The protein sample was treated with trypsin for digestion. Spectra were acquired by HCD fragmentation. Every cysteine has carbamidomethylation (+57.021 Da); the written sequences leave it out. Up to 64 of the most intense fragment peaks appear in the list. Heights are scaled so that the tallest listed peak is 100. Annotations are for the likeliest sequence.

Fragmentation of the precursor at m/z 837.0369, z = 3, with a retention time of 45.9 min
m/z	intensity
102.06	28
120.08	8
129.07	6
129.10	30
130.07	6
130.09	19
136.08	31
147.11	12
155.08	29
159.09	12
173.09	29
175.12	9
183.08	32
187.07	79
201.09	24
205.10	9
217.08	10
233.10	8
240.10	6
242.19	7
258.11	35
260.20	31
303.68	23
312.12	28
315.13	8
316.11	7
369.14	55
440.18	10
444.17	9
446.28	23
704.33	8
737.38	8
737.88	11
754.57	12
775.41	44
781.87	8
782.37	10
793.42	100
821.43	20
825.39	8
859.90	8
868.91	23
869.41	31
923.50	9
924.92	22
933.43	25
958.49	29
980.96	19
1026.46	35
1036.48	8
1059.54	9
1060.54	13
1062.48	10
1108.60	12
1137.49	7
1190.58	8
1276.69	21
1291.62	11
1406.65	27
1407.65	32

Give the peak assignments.
187.07: int(EG), 369.14: b4-H2O, 1026.46: y18++, 258.11: int(AEG), 1407.65: y11 isotope, 183.08: b2-H2O, 260.20: y2, 869.41: y15++ isotope, 129.10: y1-H2O, 173.09: a2, 958.49: y7, 312.12: b3-H2O, 102.06: a1, 1406.65: y11, 933.43: y16++, 201.09: b2, 446.28: y3, 868.91: y15++, 924.92: y16-NH3++, 821.43: y6, 130.09: y1-NH3, 159.09: W immonium, 147.11: y1, 1291.62: y10, 782.37: y13++ isotope, 440.18: b5-H2O, 217.08: int(ES), 205.10: int(TM-CO), 1059.54: y8, 120.08: F immonium, 1190.58: y9, 781.87: y13++, 233.10: int(TM), 859.90: y15-H2O++, 825.39: y14++, 315.13: int(EGAG), 316.11: int(GEE), 242.19: y2-H2O, 240.10: int(AEG-H2O), 129.07: int(GA)

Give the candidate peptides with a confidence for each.
EAEGAGEESSGVDTMTHNNFWLK (confidence 0.99)

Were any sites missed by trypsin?
Missed sites: 0.

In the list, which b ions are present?
b2.